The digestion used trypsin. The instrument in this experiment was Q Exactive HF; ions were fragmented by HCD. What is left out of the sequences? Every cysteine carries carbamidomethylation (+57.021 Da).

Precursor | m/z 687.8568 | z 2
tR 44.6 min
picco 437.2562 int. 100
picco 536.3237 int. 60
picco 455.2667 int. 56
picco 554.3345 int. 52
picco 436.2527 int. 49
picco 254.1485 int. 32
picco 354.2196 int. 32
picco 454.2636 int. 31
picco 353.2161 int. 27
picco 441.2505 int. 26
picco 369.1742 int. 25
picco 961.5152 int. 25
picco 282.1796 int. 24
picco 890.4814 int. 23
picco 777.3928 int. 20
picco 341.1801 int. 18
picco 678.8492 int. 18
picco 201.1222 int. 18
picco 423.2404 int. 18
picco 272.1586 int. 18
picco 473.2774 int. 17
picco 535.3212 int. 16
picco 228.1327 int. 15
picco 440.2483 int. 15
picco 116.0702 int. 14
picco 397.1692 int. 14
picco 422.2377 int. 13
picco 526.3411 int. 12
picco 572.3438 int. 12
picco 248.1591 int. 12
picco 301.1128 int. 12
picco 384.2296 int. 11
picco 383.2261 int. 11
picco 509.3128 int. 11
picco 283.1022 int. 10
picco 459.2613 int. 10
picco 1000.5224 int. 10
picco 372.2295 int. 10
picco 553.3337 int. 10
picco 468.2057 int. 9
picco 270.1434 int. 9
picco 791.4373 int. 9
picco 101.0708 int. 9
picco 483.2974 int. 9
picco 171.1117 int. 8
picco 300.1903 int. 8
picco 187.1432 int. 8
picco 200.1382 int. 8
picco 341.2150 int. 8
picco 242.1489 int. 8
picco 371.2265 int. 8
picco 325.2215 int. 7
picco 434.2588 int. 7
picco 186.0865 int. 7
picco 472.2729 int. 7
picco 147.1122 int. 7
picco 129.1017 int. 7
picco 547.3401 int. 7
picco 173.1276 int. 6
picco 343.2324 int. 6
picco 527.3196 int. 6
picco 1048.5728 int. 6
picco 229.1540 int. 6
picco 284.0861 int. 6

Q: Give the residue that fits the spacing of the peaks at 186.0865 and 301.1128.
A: Between the peaks lies a gap of 115.0263, matching aspartate (D), for which the residue mass is 115.0269.

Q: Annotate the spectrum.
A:
- y1+ +K, 147.1122
- y2+ +T, 248.1591
- y4+ +SV, 434.2588
- y5+ +I, 547.3401
- y7+ +DD, 777.3928
- y8+ +I, 890.4814
- y9+ +A, 961.5152
- b2+ +QG, 186.0865
- b3+ +D, 301.1128
- y1-H2O+, 129.1017
- b3-H2O+, 283.1022
- b3-NH3+, 284.0861
- b4-NH3+, 397.1692
- b5-NH3+, 468.2057
- a1+, 101.0708
- precursor-H2O++, 678.8492

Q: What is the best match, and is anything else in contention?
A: QGDIAIDDISVTK
Confidence: very strong, 99%

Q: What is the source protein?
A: LOW QUALITY PROTEIN: MAM and LDL-receptor class A domain-containing protein 2-like (LOC116291549, A0A6P8HPJ0, Actinia tenebrosa), residues 384 to 396 (shared; other genes: 2).

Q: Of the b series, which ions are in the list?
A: b2 and b3.

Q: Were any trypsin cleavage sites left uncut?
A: None present.